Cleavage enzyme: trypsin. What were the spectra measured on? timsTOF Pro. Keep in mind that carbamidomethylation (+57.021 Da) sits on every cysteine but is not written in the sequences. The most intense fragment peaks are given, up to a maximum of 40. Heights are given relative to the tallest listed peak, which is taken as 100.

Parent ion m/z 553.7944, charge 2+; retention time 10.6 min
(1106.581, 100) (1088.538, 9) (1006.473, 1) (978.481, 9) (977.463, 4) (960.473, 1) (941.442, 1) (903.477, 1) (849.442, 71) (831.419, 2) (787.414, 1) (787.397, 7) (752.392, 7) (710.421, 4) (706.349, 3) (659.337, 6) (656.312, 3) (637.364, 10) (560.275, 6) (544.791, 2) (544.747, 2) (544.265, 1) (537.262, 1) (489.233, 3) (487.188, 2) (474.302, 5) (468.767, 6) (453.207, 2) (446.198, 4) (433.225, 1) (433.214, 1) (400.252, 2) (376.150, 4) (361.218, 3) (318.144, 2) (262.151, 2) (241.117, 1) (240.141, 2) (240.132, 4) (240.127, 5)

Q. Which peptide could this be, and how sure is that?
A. KEPDYLVSR
Certainty: 99%
Alternatives: none close

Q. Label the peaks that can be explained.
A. 1106.581 prec; 849.442 y7; 637.364 y5; 978.481 y8; 752.392 y6; 474.302 y4; 376.150 internal PDY; 240.132 b2-18; 489.233 internal PDYL; 361.218 y3; 262.151 y2; 544.791 prec-18(2+); 241.117 b2-17; 960.473 y8-18

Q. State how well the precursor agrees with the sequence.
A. Computed m/z 553.7957, giving -2.3 ppm error.

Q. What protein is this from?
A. exo-alpha-sialidase (Amuc_1547, B2ULI1), residues 58 to 66.